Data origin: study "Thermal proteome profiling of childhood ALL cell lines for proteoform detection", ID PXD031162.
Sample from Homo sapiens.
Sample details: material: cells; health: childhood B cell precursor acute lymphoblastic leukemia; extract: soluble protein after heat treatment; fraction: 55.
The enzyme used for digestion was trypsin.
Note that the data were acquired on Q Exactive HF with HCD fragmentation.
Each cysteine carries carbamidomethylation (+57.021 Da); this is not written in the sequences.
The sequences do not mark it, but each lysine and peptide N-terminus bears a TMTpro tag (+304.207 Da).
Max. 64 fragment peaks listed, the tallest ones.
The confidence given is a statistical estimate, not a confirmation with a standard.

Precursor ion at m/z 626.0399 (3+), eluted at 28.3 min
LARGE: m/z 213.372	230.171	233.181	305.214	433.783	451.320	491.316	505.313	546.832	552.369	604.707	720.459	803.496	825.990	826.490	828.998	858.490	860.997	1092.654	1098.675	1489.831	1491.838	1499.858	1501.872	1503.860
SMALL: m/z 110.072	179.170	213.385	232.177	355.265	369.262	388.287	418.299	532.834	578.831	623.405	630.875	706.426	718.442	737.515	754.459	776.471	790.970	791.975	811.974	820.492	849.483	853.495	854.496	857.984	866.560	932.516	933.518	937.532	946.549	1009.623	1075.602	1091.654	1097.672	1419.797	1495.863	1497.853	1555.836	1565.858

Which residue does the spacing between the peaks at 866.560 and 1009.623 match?
That is a gap of 143.063, so it matches glutamate (E) with methylation (residue mass 143.058).

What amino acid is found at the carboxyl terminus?
Lysine, written K.

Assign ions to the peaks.
cleaved tag	305.214
b1²⁺	369.262
b2²⁺	433.783
y1	451.320
b3²⁺	505.313
y2	552.369
b4²⁺	578.831
precursor-CH4SO³⁺	604.707
y3	623.405
y4	720.459
b1	737.515
y5-CH4SO	803.496
y5-H2O	849.483
b2	866.560
y6-CH4SO	946.549
b3	1009.623
y7-CH4SO	1075.602
b4-CH4SO	1092.654

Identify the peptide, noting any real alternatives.
KEE[Methyl]M[Oxidation]PATK, probability 0.90

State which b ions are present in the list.
b1, b2, b3 and b4.